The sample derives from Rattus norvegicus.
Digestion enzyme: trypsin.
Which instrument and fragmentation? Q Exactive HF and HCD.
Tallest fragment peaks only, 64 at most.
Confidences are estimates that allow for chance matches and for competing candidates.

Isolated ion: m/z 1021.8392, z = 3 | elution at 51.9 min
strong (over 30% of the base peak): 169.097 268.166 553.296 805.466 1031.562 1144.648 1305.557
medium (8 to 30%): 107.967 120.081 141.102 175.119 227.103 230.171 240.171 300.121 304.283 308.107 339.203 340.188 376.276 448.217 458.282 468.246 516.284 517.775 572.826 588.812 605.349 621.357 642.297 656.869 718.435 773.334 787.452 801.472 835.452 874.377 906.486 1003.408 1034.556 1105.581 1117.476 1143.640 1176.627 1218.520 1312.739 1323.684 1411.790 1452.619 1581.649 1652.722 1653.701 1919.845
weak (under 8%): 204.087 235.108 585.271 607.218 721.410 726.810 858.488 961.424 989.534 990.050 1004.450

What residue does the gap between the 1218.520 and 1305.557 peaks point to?
The residue matching the gap of 87.037 is serine (S), residue mass 87.032.

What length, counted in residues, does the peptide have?
The peptide is 26 residues long.

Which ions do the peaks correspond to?
120.081 is F immonium, 141.102 is internal PA-CO, 169.097 is internal PA, 175.119 is y1, 227.103 is internal PE, 230.171 is whole tag, 235.108 is internal FS, 268.166 is internal PAV, 339.203 is internal PAVA, 340.188 is internal PEL, 448.217 is y4, 458.282 is b2, 468.246 is internal PAVAE, 585.271 is y5, 605.349 is b3, 642.297 is y6, 718.435 is b4, 726.810 is y13++, 773.334 is y7, 787.452 is b5-H2O, 805.466 is b5, 874.377 is y8, 1031.562 is b7, 1117.476 is y10, 1144.648 is b8, 1218.520 is y11, 1305.557 is y12, 1312.739 is b10, 1411.790 is b11, 1452.619 is y13, 1581.649 is y14, 1652.722 is y15, 1919.845 is y18

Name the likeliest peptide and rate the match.
[+229.1629]-LN[+0.9840]FLSPELPAVAEFSTNETMGHSADR (firm, 98%)

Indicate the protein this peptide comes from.
Trifunctional enzyme subunit beta, mitochondrial (Hadhb, Q60587), residues 205 to 230.

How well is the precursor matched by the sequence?
Calc. m/z 1021.8359, error +3.3 ppm.

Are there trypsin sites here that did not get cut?
No site was missed.